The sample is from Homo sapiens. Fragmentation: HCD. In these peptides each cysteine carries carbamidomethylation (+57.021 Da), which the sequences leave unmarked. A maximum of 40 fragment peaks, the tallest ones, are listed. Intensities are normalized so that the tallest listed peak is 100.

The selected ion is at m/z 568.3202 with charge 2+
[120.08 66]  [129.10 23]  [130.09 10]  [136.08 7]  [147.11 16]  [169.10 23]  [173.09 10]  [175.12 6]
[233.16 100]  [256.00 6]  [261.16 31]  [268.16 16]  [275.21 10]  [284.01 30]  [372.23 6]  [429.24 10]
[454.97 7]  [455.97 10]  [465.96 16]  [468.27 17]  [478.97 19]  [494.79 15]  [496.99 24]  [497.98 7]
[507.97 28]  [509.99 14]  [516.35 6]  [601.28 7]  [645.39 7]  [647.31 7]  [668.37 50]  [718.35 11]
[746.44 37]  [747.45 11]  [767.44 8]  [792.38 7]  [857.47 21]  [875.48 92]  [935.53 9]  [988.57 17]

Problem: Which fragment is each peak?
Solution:
| m/z | ion |
|---|---|
| 120.08 | F immonium |
| 129.10 | y1-H2O+ |
| 130.09 | y1-NH3+ |
| 147.11 | y1+ |
| 233.16 | a2+ |
| 261.16 | b2+ |
| 275.21 | y2+ |
| 429.24 | y7-H2O++ |
| 494.79 | y8++ |
| 516.35 | y4+ |
| 645.39 | y5+ |
| 746.44 | y6+ |
| 857.47 | y7-H2O+ |
| 875.48 | y7+ |
| 988.57 | y8+ |

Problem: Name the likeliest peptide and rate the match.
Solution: FLETEQLKK - confident

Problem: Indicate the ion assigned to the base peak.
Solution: mz=233.16; ion=a2+; description=the first 2 residues (FL), charge 1+, minus CO

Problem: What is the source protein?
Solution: CD166 antigen (ALCAM, Q13740), residues 145 to 153.

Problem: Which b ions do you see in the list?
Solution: b2.

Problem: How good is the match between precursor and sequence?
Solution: The m/z should be 568.3215 in theory, so the error is -2.3 ppm.